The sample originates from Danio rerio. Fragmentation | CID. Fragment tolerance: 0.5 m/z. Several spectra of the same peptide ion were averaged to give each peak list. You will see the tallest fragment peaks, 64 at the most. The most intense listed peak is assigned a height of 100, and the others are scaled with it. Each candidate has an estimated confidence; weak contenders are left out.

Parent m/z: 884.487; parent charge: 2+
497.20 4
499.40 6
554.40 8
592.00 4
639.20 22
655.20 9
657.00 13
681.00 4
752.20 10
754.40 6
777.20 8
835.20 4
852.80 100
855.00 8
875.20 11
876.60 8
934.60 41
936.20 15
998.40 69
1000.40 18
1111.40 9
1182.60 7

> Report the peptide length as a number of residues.
16 residues in total.

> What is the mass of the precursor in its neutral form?
1766.959 Da, from (m/z − 1.00728) × 2.

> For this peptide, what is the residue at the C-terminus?
Arginine, i.e. R.

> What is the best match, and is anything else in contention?
TIIEEAIPM(ox)VTGPKPR - 99%

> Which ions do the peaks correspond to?
497.20 [y4], 554.40 [y5], 655.20 [y6], 754.40 [y7], 998.40 [y9], 1111.40 [y10], 1182.60 [y11], 592.00 [y11^2+], 777.20 [y14^2+], 657.00 [b6], 639.20 [b6-18], 752.20 [b7-18], 875.20 [precursor-18^2+]

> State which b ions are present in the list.
b6.